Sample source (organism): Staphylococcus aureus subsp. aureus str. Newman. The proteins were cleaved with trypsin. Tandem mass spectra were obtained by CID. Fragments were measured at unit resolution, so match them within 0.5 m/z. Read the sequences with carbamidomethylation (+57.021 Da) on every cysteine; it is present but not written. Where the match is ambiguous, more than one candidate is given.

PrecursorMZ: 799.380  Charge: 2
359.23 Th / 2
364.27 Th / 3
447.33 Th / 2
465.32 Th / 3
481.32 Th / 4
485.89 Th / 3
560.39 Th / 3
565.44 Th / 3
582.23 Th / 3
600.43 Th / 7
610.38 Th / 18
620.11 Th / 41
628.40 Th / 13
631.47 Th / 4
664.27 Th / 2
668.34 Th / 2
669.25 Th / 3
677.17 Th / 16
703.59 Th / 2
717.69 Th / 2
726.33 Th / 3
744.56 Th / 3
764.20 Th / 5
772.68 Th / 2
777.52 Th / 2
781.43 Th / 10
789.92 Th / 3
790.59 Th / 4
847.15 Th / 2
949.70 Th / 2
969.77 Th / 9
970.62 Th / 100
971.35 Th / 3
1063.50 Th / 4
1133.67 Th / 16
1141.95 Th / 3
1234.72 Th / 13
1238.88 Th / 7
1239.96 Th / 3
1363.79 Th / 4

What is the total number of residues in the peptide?
Its length is 13 residues.

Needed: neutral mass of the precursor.
1596.745 Da, found by subtracting 1.00728 from the m/z and multiplying the difference by 2.

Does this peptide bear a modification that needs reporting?
Yes, a heavy SILAC label on K13.

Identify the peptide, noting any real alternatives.
YAETYPELAEEFK(+8.01) - 0.99

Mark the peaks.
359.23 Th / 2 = n/a
364.27 Th / 3 = b3
447.33 Th / 2 = b4-H2O
465.32 Th / 3 = b4
481.32 Th / 4 = n/a
485.89 Th / 3 = y8^2
560.39 Th / 3 = y4
565.44 Th / 3 = n/a
582.23 Th / 3 = n/a
600.43 Th / 7 = a5
610.38 Th / 18 = b5-H2O
620.11 Th / 41 = n/a
628.40 Th / 13 = b5
631.47 Th / 4 = y5
664.27 Th / 2 = n/a
668.34 Th / 2 = n/a
669.25 Th / 3 = n/a
677.17 Th / 16 = n/a
703.59 Th / 2 = n/a
717.69 Th / 2 = n/a
726.33 Th / 3 = n/a
744.56 Th / 3 = y6
764.20 Th / 5 = n/a
772.68 Th / 2 = n/a
777.52 Th / 2 = n/a
781.43 Th / 10 = n/a
789.92 Th / 3 = n/a
790.59 Th / 4 = parent-H2O^2
847.15 Th / 2 = n/a
949.70 Th / 2 = n/a
969.77 Th / 9 = n/a
970.62 Th / 100 = y8
971.35 Th / 3 = n/a
1063.50 Th / 4 = n/a
1133.67 Th / 16 = y9
1141.95 Th / 3 = n/a
1234.72 Th / 13 = y10
1238.88 Th / 7 = n/a
1239.96 Th / 3 = n/a
1363.79 Th / 4 = y11